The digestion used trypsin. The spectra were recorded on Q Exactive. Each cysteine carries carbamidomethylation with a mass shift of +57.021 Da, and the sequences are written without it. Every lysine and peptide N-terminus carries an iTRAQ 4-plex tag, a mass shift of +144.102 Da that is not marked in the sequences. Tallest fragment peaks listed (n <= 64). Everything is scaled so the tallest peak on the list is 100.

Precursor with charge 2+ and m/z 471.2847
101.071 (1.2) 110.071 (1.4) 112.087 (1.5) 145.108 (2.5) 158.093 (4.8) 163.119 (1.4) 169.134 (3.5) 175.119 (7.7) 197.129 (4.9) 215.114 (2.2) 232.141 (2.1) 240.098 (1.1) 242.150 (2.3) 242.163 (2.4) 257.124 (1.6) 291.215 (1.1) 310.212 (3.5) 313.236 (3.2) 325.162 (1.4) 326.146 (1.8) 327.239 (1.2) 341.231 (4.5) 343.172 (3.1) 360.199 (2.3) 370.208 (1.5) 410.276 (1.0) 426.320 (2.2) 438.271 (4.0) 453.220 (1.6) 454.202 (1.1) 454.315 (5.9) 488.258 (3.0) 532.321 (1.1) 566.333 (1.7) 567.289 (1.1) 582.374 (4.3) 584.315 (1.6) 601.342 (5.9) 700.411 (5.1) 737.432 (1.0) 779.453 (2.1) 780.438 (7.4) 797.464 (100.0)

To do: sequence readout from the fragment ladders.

The precursor m/z of 471.2847 at charge 2+ translates to a neutral mass of 940.555 Da.

y series, read from the C-terminus, beginning at water plus a proton (19.018):
y1 175.119: +156.101 = R
y2 232.141: +57.022 = G
y3 360.199: +128.058 = Q
y4 488.258: +128.059 = Q
y5 601.342: +113.084 = L/I
y6 700.411: +99.069 = V
Step from the final y ion to the whole peptide (MH+): 241.15 = P with the terminal +144.10

b series | from N-terminus | start H+ (1.007):
b1 242.163: +241.156 = P with the terminal +144.10
b2 341.231: +99.068 = V
b3 454.315: +113.084 = L/I
b4 582.374: +128.059 = Q
What remains between the final b ion and the whole peptide (MH+, less water)? 341.18 = a gap of unknown composition

The matched peptide reads PVLQQGR and has a calculated mass of 940.558 Da. Caveat: nothing in these steps tells L from I.

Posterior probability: 99%
Fragment annotation:
- 175.119: y1
- 232.141: y2
- 360.199: y3
- 488.258: y4
- 601.342: y5
- 700.411: y6
- 242.163: b1
- 341.231: b2
- 454.315: b3
- 582.374: b4
- 158.093: y1-NH3
- 215.114: y2-NH3
- 343.172: y3-NH3
- 584.315: y5-NH3
- 313.236: a2
- 426.320: a3
- 370.208: int(LQQ)
- 101.071: Q immonium
- 112.087: R-NH3 immonium
- 145.108: cleaved tag